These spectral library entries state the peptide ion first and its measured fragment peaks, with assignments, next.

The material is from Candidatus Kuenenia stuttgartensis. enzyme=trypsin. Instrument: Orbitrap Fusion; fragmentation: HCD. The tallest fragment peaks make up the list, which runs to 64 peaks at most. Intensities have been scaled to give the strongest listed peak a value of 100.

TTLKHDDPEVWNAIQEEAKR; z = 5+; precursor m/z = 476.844
> 120.082 7
> 129.103 16
> 130.066 25
> 130.087 8
> 132.082 8
> 136.076 5
> 157.135 13
> 158.093 13 <y1-NH3+>
> 159.093 100 <imm. W>
> 160.044 7
> 170.061 11
> 175.109 11 <a2+>
> 175.120 21 <y1+>
> 176.021 5
> 178.054 7
> 186.088 12 <internal-NA>
> 187.088 15
> 199.109 10 <internal-PE-CO>
> 201.125 6
> 203.104 12 <b2+>
> 210.027 42
> 212.022 18
> 227.104 21 <internal-PE>
> 252.110 5
> 254.151 8
> 263.140 11
> 276.110 7
> 284.104 8
> 298.178 5 <b3-H2O+>
> 299.173 6 <internal-NAI>
> 303.215 6 <y2+>
> 326.173 10 <internal-PEV>
> 346.178 9
> 368.122 9 <internal-HDD>
> 371.698 27 <y6-H2O++>
> 372.190 26 <y6-NH3++>
> 374.253 17 <y3+>
> 380.703 12 <y6++>
> 406.203 13 <b7++>
> 437.245 17 <y7++>
> 440.232 6
> 454.730 6 <b8++>
> 459.093 5
> 472.764 14 <y8++>
> 496.218 5 <internal-KHDD>
> 503.296 23 <y4+>
> 505.254 8
> 510.246 8 <b9-H2O++>
> 519.251 34 <b9++>
> 521.272 12 <y9-NH3++>
> 529.786 12 <y9++>
> 554.789 7
> 568.786 15 <b10++>
> 609.302 8
> 632.340 44 <y5+>
> 742.388 10 <y6-H2O+>
> 743.370 16 <y6-NH3+>
> 760.399 68 <y6+>
> 770.383 7
> 793.388 8 <b7-H2O+>
> 811.399 32 <b7+>
> 835.400 8
> 873.483 16 <y7+>
> 1037.495 14 <b9+>
P(correct): 99%

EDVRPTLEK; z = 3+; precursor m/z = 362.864
> 120.082 42
> 129.103 100 <y1-H2O+>
> 130.087 63 <y1-NH3+>
> 139.051 8
> 143.119 12
> 147.114 61 <y1+>
> 148.526 8
> 155.082 8
> 158.536 8
> 158.595 8
> 169.723 8
> 171.114 20
> 173.473 8
> 175.120 17
> 178.054 15
> 181.062 37
> 181.098 18
> 185.104 52
> 187.109 9
> 187.145 15
> 195.722 8
> 197.129 8
> 199.073 19
> 199.109 10
> 211.163 8
> 215.140 23
> 227.068 18 <b2-H2O+>
> 239.152 31
> 240.136 18
> 242.188 10
> 243.135 9
> 256.167 10
> 256.178 14
> 258.146 60 <y2-H2O+>
> 262.141 11
> 276.157 25 <y2+>
> 280.131 11
> 294.183 9
> 298.141 15
> 327.215 8
> 341.256 10
> 355.211 9 <internal-RPT>
> 371.206 12 <internal-DVR>
> 372.226 17 <y6++>
> 386.217 59
> 389.242 19 <y3+>
> 421.761 10 <y7++>
> 440.300 17
> 441.237 8 <internal-PTLE>
> 454.243 13
> 454.280 10 <internal-VRPT>
> 468.295 13 <internal-RPTL>
> 482.238 54 <b4-H2O+>
> 485.285 34
> 490.290 21 <y4+>
> 539.369 17
> 567.364 15
> 569.307 9
> 569.345 16
> 587.343 13 <y5+>
> 597.339 20
> 654.397 9
> 668.413 13
> 696.408 15
P(correct): 99%

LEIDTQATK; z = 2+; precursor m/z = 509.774
> 120.082 11
> 123.989 3
> 129.103 23 <y1-H2O+>
> 130.087 3 <y1-NH3+>
> 136.077 3
> 143.119 2
> 147.114 6 <y1+>
> 149.075 4
> 153.005 4
> 160.044 3
> 173.471 4
> 175.120 7
> 176.021 4
> 178.054 9
> 187.145 4
> 191.119 2
> 192.016 4
> 194.032 2
> 197.130 3
> 199.072 3
> 201.125 3
> 210.027 100
> 215.140 26 <a2+>
> 227.226 2
> 229.120 2
> 239.152 3
> 240.136 3
> 243.135 19 <b2+>
> 248.162 4 <y2+>
> 260.108 3
> 268.985 2
> 270.984 4
> 319.199 4 <y3+>
> 360.106 2
> 379.695 2
> 384.705 4
> 397.210 2
> 403.232 7
> 416.180 3 <internal-DTQA>
> 462.552 2
> 462.886 3
> 474.269 3
> 488.201 2
> 548.307 9 <y5+>
> 585.302 10
> 605.293 3
> 630.287 3
> 637.790 2
> 639.313 5
> 659.357 3
> 660.361 4
> 663.335 14 <y6+>
> 668.340 7
> 700.403 5
> 704.361 2
> 757.460 3
> 758.464 7
> 762.444 6
> 768.404 4
> 776.419 31 <y7+>
> 800.492 3
> 869.495 2
> 887.450 3 <y8-H2O+>
> 905.462 10 <y8+>
P(correct): 99%

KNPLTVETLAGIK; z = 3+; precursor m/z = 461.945
> 120.082 5
> 129.103 12 <y1-H2O+>
> 130.087 4 <y1-NH3+>
> 147.114 8 <y1+>
> 160.044 3
> 167.056 6
> 173.130 4
> 173.470 3
> 175.120 6
> 178.054 5
> 183.151 3
> 187.145 6
> 195.089 9
> 197.130 4
> 201.125 5
> 213.148 3
> 215.140 5
> 226.120 3 <b2-NH3+>
> 233.166 3
> 242.151 4 <internal-LAG>
> 243.146 4 <b2+>
> 260.198 4 <y2+>
> 278.126 9
> 294.183 4 <internal-PLT-H2O>
> 296.137 10
> 312.194 5 <internal-PLT>
> 317.220 13 <y3+>
> 322.189 4 <b3-H2O+>
> 325.189 3 <internal-NPL>
> 340.200 3 <b3+>
> 341.019 11
> 343.200 4 <internal-TLAG>
> 359.030 100
> 388.258 21 <y4+>
> 391.211 9
> 409.222 10
> 411.262 3 <internal-PLTV>
> 419.207 3
> 429.091 50
> 436.233 14
> 436.258 4 <b4-NH3+>
> 445.122 7
> 453.284 6 <b4+>
> 454.232 4
> 501.342 11 <y5+>
> 504.296 7
> 519.295 4
> 522.307 15
> 536.322 17 <b5-H2O+>
> 537.306 5 <b5-NH3+>
> 549.317 18
> 554.333 12 <b5+>
> 602.391 21 <y6+>
> 653.402 5 <b6+>
> 660.351 4
> 678.361 10
> 713.423 10 <y7-H2O+>
> 731.434 21 <y7+>
> 747.381 3
> 765.393 14
> 775.378 6
> 830.503 4 <y8+>
> 844.435 5
> 862.446 5
P(correct): 99%